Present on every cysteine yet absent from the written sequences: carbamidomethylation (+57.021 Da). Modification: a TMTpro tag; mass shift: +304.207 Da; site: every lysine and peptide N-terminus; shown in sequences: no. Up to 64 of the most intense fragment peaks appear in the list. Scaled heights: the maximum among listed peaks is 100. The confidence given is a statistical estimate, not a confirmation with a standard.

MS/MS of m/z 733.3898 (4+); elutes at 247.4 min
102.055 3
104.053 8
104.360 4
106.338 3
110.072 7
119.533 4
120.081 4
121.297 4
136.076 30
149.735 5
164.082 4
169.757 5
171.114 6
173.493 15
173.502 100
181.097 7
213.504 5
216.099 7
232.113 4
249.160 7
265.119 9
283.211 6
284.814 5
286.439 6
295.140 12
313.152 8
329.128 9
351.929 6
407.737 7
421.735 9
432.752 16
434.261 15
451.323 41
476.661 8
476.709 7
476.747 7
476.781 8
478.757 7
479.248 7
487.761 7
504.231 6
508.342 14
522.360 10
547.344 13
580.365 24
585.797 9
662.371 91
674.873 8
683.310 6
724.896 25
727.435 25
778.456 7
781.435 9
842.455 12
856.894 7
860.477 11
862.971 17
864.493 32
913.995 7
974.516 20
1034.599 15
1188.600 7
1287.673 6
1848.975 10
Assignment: ELDPTNMTYITNQAAVHFEK, probability 99%
Precursor error: +5.5 ppm
Backbone bonds with an ion: 13 of 19
Source protein: Stress-induced-phosphoprotein 1 (Stip1, Q60864)
Explained peaks: 662.371 is b3, 451.323 is y1, 864.493 is y4, 136.076 is imm. Y, 727.435 is y3, 724.896 is y10++, 580.365 is y2, 974.516 is b6, 862.971 is y12++, 432.752 is y4++, 434.261 is b1, 1034.599 is y6, 547.344 is b2, 842.455 is b5-H2O, 295.140 is internal-PTN-H2O, 860.477 is b5, 781.435 is y11++, 265.119 is internal-TY, 313.152 is internal-PTN, 104.053 is imm. M, 1188.600 is b8-H2O, 216.099 is internal-TN, 110.072 is imm. H, 171.114 is internal-AV, 120.081 is imm. F, 102.055 is imm. E

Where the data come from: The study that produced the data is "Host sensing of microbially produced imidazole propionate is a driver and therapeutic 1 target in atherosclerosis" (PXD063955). The sample derives from Mus musculus. Digestion: trypsin. MS/MS on Orbitrap Fusion, fragmentation by HCD.